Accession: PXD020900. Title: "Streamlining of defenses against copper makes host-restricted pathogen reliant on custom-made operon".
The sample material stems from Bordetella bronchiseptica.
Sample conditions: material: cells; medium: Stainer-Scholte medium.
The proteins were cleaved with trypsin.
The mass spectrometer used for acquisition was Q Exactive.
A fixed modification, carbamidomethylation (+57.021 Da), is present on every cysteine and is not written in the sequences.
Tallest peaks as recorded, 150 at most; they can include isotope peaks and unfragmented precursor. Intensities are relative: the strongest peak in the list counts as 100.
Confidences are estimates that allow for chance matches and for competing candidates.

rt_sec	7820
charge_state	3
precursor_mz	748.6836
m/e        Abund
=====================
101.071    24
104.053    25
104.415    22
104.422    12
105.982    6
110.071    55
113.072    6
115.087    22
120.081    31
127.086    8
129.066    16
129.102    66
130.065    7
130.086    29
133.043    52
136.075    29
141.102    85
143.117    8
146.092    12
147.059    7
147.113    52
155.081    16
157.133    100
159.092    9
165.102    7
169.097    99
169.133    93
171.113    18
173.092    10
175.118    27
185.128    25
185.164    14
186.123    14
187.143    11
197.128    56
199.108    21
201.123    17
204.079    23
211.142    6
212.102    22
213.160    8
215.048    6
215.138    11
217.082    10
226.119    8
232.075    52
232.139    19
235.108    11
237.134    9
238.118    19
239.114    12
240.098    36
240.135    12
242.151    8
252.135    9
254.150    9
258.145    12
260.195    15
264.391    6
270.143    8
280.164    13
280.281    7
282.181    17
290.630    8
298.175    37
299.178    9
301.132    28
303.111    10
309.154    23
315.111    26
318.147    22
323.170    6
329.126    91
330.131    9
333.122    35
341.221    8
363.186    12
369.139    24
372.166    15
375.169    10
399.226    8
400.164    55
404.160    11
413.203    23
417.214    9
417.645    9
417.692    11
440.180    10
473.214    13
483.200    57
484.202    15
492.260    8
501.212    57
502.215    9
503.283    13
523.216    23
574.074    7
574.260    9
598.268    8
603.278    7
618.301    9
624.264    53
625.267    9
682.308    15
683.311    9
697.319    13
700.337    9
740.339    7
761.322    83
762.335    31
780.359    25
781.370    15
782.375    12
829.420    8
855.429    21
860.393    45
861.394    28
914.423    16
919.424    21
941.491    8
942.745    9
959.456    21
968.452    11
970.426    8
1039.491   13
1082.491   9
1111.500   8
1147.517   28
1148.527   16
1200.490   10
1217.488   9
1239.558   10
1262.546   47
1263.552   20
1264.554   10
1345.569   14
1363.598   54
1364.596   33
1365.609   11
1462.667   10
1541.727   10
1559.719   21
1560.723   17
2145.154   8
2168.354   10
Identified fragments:
* 104.05 = imm M
* 110.07 = imm H
* 129.10 = y1-H2O
* 130.07 = y2-NH3++
* 130.09 = y1-NH3
* 133.04 = imm C(cam)
* 147.11 = y1
* 157.13 = a2
* 173.09 = y3-H2O++
* 185.13 = b2
* 252.14 = int ATP-H2O
* 258.15 = y2-H2O
* 270.14 = int ATP
* 280.16 = int TPV-H2O
* 282.18 = b3
* 298.18 = int TPV
* 299.18 = int TPV iso1
* 303.11 = int ACA
* 315.11 = int CAT-H2O
* 329.13 = int PAC
* 330.13 = int PAC iso1
* 333.12 = int CAT
* 363.19 = y3
* 399.23 = int TPVT
* 400.16 = int PACA
* 404.16 = int ACAT
* 413.20 = int PVTN(+0.98)
* 501.21 = int PACAT
* 502.22 = int PACAT iso1
* 523.22 = y4
* 574.26 = y10++
* 624.26 = y5
* 625.27 = y5 iso1
* 682.31 = y12++
* 761.32 = y6
* 780.36 = y14++
* 860.39 = y7
* 861.39 = y7 iso1
* 959.46 = y8
* 1147.52 = y10
* 1148.53 = y10 iso1
* 1262.55 = y11
* 1263.55 = y11 iso1
* 1264.55 = y11 iso2
* 1345.57 = y12-H2O
* 1363.60 = y12
* 1364.60 = y12 iso1
* 1365.61 = y12 iso2
* 1462.67 = y13
* 1559.72 = y14
* 1560.72 = y14 iso1
Best hit: ALPACATPVTN(+0.98)GMVVHTCSEK (99%)
Modified residues: deamidation on N11
Chemical formula: C93H154N26O32S3
Calculated mass: 2243.0385 Da
Mass error: -4.2 ppm
Bonds covered: 14 of 20
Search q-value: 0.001
From protein: NADH-quinone oxidoreductase (nuoG, A0ABR4RKZ8)
Protein positions: 58-78
Measured neutral mass: 2243.029 Da
Residues whose order the peaks leave open: A1-L2, A4-T7, G12-M13, S19-E20